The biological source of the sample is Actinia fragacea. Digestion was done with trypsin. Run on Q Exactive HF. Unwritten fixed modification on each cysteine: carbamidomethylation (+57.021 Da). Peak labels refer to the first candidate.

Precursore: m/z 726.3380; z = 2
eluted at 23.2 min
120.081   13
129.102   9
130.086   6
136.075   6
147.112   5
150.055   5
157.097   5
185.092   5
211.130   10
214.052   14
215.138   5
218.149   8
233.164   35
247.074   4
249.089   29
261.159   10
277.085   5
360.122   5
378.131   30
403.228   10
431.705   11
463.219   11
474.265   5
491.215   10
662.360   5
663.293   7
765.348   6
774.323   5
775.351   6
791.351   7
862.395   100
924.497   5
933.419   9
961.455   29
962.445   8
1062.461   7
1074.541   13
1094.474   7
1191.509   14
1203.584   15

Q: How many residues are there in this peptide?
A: Its length is 13 residues.

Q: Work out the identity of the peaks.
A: 120.081 (Imm-F); 129.102 (y(1)-H2O); 130.086 (y(1)-NH3); 147.112 (y(1)); 218.149 (y(2)); 233.164 (a(2)); 261.159 (b(2)); 663.293 (y(6)); 774.323 (y(7)-NH3); 791.351 (y(7)); 862.395 (y(8)); 933.419 (y(9)); 1062.461 (y(10)); 1191.509 (y(11))

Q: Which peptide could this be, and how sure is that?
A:
- FIEEAAQSNEDAK	almost certain

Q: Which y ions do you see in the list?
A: y1, y2, y6, y7, y8, y9, y10 and y11.

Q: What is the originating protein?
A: tRNA (uracil(54)-C(5))-methyltransferase (LOC116304821, A0A6P8ITD0, Actinia tenebrosa), residues 286 to 298.